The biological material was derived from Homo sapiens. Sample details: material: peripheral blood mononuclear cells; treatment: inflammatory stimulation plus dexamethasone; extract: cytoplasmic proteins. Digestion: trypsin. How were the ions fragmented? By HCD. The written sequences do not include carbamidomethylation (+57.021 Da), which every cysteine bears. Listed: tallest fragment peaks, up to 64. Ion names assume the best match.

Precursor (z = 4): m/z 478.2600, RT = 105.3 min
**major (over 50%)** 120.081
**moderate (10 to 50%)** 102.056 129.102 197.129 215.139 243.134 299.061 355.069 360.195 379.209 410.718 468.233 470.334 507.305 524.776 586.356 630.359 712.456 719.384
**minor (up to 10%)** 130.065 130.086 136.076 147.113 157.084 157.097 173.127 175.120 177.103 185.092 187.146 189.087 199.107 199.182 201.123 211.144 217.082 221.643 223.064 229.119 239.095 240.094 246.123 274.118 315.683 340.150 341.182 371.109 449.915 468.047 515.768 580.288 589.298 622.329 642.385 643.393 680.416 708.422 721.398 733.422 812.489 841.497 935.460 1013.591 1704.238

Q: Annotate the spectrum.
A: 102.056 (Imm-E); 120.081 (Imm-F); 173.127 (int LS-CO); 175.120 (y1); 189.087 (int DT-CO); 199.107 (int TP); 201.123 (int LS); 215.139 (int EI-CO); 217.082 (int DT); 229.119 (int ID); 243.134 (int EI); 341.182 (int PDK); 360.195 (y6(2+)); 379.209 (y3); 410.718 (y7(2+)); 468.233 (y8(2+)); 507.305 (y4); 515.768 (y9-H2O(2+)); 524.776 (y9(2+)); 580.288 (y10-H2O(2+)); 586.356 (b6); 589.298 (y10(2+)); 622.329 (y5); 719.384 (y6); 733.422 (b7); 935.460 (y8)

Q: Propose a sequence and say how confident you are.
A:
* KLLSSGFEIDTPDKFGR (0.90)